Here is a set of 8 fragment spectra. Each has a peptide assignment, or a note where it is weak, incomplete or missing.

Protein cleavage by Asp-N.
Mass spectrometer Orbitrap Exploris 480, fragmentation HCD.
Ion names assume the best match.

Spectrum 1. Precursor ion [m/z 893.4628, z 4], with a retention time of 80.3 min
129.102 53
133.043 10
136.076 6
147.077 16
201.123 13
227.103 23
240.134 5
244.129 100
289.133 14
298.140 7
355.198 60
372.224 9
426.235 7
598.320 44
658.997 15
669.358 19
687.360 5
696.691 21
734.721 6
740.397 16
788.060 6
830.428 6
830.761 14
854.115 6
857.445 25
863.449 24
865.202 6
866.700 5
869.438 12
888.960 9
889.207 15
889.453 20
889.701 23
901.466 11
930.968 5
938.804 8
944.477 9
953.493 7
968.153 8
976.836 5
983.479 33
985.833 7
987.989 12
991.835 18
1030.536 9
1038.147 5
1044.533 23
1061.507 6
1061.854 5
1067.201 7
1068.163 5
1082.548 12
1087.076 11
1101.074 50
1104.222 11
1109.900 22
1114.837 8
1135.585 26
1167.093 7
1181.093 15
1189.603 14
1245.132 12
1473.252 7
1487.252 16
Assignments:
y2	244.129
y3-NH3	355.198
b18²⁺	1101.074
y5	598.320
y9	983.479
b14-H2O²⁺	857.445
b21³⁺	863.449
b17²⁺	1044.533
parent-NH3⁴⁺ M+2	889.701
y2-NH3	227.103
b28³⁺	1109.900
b17³⁺	696.691
parent-NH3⁴⁺ M+1	889.453
y6	669.358
b25³⁺	991.835
y7	740.397
b25²⁺	1487.252
y1	147.077
b16³⁺	658.997
parent-NH3⁴⁺	889.207
b19²⁺	1181.093
b20³⁺ M+1	830.761
C(cam)K internal	289.133
y10	1082.548
b16²⁺	987.989
y8	869.438
b20²⁺	1245.132
b22³⁺	901.466
immonium C(cam)	133.043
parent-H2O⁴⁺	888.960
b23³⁺	944.477
y3	372.224
b24³⁺	968.153
APEK internal	426.235
b27³⁺	1067.201
APE internal	298.140
immonium Y	136.076
b20³⁺	830.428
AAP internal	240.134
b15²⁺	930.968
Likeliest peptide: DRVYHQLMGHRPQLENLLC(cam)KVNEAAPEKPQ
Estimated confidence: probable

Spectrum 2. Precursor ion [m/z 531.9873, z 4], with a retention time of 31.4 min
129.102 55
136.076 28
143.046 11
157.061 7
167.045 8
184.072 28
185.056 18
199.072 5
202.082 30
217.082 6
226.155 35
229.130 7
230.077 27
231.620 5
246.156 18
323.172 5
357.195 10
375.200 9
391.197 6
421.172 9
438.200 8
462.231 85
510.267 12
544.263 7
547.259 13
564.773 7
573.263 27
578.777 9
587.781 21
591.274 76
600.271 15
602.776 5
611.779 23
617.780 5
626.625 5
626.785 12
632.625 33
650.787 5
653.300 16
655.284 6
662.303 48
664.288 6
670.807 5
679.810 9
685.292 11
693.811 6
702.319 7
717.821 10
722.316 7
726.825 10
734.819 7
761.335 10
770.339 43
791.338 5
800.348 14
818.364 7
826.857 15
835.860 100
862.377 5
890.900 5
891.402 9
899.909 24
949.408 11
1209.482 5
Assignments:
y14²⁺	835.860
y4	462.231
y5	591.274
y11²⁺	662.303
y13²⁺	770.339
y5-H2O	573.263
y10²⁺	611.779
y2	246.156
y11-H2O²⁺	653.300
y14-H2O²⁺	826.857
y9²⁺	547.259
y12²⁺	726.825
y13-H2O²⁺	761.335
y12-H2O²⁺	717.821
y3	375.200
b3-NH3	438.200
b11²⁺	702.319
y6	722.316
y2-NH3	229.130
SE internal	217.082
b5-H2O	655.284
y7-H2O	791.338
y4²⁺	231.620
SE-H2O internal	199.072
y10-H2O²⁺	602.776
Likeliest peptide: DPK(gg)MSETERQSMESERA
Estimated confidence: secure

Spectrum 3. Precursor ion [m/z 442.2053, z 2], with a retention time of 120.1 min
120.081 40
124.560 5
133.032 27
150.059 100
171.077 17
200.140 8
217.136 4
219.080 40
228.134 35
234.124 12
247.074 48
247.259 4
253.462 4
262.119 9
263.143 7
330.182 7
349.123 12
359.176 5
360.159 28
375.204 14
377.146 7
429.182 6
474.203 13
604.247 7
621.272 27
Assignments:
y1	150.059
b2	247.074
a2	219.080
immonium F	120.081
LN internal	228.134
b3	360.159
b5	621.272
LNF internal	375.204
b4	474.203
NF-CO internal	234.124
NF internal	262.119
LN-CO internal	200.140
y2	263.143
b5-NH3	604.247
MLN internal	359.176
Likeliest peptide: DMLNFLM
Estimated confidence: probable

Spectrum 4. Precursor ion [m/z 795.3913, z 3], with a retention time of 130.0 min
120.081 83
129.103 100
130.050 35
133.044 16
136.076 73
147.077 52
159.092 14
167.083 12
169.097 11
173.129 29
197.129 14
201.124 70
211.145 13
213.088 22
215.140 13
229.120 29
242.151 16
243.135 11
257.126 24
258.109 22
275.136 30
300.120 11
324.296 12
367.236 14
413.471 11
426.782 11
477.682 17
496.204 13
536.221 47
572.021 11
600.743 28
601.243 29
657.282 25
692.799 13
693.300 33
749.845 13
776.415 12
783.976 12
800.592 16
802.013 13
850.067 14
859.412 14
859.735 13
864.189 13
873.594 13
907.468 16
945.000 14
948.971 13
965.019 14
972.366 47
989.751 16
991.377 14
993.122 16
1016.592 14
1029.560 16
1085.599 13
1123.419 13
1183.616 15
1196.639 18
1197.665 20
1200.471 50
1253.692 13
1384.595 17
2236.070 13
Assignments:
a2	201.124
y1	147.077
b11	1200.471
y1-NH3	130.050
y2	275.136
b2	229.120
y2-H2O	257.126
y2-NH3	258.109
PPDAD internal	496.204
Likeliest peptide: DIPPDADDETMVELAIALSLQQ
Estimated confidence: uncertain

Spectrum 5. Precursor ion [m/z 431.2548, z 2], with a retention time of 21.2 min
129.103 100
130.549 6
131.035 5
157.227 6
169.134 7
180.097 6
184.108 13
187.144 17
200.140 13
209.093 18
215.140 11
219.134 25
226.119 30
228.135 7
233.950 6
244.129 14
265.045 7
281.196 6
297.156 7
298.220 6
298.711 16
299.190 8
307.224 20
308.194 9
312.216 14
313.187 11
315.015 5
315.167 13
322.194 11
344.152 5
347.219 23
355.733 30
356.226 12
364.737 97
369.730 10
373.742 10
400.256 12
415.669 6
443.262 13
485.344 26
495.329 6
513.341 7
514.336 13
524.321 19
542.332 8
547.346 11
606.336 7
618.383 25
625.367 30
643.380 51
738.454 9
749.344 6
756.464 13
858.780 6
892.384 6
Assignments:
y7-H2O²⁺	364.737
b6	643.380
b6-H2O	625.367
b2-H2O	226.119
y6	618.383
y2	219.134
b5-H2O	524.321
TI-CO internal	187.144
b2	244.129
b3	315.167
b7	756.464
b4	443.262
KA internal	200.140
a5	514.336
AKVT internal	400.256
b6²⁺	322.194
y5	547.346
b6-H2O²⁺	313.187
TI internal	215.140
y7²⁺	373.742
b7-H2O²⁺	369.730
b7-H2O	738.454
b5	542.332
b3-H2O	297.156
Likeliest peptide: DKAKVTIS
Estimated confidence: secure

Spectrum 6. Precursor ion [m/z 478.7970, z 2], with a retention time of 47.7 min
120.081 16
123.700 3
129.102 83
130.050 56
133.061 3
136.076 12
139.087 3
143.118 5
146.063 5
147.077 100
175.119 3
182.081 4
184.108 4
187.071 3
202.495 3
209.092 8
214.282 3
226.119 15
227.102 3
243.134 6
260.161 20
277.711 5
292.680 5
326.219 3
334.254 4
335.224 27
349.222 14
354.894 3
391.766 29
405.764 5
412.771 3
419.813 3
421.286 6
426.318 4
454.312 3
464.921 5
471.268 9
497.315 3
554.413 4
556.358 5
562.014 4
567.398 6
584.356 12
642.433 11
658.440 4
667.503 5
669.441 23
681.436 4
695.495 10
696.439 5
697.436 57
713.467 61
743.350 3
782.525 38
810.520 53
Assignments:
y1	147.077
y6	713.467
b6	697.436
y1-NH3	130.050
b7	810.520
a7	782.525
a6	669.441
y2	260.161
b2-H2O	226.119
b6²⁺	349.222
b5	584.356
y5	642.433
b4	471.268
y7²⁺	421.286
y2-NH3	243.134
b5²⁺	292.680
b7²⁺	405.764
a5	556.358
y6-NH3	696.439
ARLL internal	454.312
y7-NH3²⁺	412.771
b2-NH3	227.102
Likeliest peptide: DKARLLLQ
Estimated confidence: secure

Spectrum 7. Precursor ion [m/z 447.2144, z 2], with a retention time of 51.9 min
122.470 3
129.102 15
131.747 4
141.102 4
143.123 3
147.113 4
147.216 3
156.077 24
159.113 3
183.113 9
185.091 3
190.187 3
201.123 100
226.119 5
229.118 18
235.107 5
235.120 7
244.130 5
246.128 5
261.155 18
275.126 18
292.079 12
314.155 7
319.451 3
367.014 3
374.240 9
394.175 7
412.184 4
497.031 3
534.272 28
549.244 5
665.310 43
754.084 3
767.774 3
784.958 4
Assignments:
a2	201.123
y5	665.310
y4	534.272
y2	261.155
b2	229.118
y1-H2O	129.102
MC(cam) internal	292.079
y3	374.240
y2-NH3	244.130
y1	147.113
Likeliest peptide: DLMC(cam)LNK
Estimated confidence: secure

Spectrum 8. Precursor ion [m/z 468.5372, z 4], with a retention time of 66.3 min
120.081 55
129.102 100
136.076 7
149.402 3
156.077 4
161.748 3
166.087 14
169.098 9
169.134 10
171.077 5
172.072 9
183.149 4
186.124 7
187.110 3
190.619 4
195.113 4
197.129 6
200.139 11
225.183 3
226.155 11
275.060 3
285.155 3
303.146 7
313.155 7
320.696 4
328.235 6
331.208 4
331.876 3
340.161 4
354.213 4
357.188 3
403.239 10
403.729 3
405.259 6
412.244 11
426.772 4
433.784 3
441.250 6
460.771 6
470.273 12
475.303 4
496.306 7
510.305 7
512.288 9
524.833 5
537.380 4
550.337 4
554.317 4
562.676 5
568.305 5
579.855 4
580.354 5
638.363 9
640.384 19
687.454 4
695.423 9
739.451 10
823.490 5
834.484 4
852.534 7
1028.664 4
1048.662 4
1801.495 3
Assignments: nothing assigned
Likeliest peptide: no confident match